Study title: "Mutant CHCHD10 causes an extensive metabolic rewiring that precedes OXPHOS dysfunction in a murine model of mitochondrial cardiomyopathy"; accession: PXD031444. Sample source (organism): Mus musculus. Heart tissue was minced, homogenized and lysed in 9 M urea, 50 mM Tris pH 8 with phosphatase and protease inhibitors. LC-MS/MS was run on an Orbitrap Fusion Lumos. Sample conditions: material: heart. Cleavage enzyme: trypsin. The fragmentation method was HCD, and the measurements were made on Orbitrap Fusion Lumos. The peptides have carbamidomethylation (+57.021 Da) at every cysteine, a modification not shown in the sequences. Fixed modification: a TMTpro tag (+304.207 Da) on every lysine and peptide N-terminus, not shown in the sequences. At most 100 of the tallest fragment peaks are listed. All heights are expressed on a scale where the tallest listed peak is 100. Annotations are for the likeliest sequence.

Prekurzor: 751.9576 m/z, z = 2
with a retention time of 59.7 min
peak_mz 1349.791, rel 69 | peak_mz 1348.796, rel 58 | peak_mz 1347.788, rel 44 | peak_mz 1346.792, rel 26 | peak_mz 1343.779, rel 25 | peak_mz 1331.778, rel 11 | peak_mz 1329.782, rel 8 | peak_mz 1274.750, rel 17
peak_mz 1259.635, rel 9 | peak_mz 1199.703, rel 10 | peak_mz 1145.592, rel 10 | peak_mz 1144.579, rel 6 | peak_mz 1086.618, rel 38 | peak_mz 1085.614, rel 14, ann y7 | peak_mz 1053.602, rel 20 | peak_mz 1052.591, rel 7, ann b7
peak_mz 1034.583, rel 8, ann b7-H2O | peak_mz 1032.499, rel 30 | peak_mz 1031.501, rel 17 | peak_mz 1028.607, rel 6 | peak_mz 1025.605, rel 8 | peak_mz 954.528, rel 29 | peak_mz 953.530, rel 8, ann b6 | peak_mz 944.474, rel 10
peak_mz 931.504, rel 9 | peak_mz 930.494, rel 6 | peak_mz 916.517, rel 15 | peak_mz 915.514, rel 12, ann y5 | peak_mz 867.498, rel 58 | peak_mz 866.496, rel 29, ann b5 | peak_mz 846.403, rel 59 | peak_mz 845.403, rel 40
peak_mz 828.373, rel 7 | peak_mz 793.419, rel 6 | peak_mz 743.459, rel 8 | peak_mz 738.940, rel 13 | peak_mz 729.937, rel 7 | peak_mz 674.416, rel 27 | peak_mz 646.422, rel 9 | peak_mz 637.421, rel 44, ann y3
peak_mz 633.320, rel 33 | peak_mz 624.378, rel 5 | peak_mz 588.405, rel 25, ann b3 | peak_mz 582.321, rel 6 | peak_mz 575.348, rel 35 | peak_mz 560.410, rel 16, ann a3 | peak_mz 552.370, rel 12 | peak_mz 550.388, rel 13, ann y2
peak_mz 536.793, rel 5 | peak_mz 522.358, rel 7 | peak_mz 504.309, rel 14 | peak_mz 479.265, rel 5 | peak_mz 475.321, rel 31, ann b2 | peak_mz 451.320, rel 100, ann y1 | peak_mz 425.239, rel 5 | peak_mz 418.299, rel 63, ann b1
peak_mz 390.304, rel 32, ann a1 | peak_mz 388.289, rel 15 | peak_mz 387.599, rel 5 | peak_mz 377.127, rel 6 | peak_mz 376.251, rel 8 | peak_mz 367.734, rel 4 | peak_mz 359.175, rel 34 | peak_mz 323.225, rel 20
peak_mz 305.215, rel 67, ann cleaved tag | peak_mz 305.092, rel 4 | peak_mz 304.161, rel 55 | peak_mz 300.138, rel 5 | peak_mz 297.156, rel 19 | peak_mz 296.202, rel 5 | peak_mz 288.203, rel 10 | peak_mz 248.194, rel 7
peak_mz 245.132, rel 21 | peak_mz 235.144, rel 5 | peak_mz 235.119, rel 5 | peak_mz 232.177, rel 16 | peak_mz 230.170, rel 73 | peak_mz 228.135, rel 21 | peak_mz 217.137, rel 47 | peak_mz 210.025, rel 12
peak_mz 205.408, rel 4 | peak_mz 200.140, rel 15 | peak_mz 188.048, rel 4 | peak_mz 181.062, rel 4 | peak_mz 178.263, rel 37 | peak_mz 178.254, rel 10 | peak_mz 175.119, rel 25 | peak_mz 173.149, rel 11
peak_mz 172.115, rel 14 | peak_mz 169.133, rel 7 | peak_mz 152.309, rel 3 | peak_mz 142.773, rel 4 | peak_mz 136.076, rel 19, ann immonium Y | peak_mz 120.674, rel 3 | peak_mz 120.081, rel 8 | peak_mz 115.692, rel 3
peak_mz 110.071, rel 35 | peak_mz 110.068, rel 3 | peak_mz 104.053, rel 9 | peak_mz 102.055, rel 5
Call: IGLYDSVK (prob. 0.99)
Monoisotopic mass: 1501.9001 Da
Matched intensity: 25%
Cleavages seen: 6 of 7
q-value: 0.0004
Neutral mass: 1501.901 Da
Order not fixed by the main ion series: Y4-D5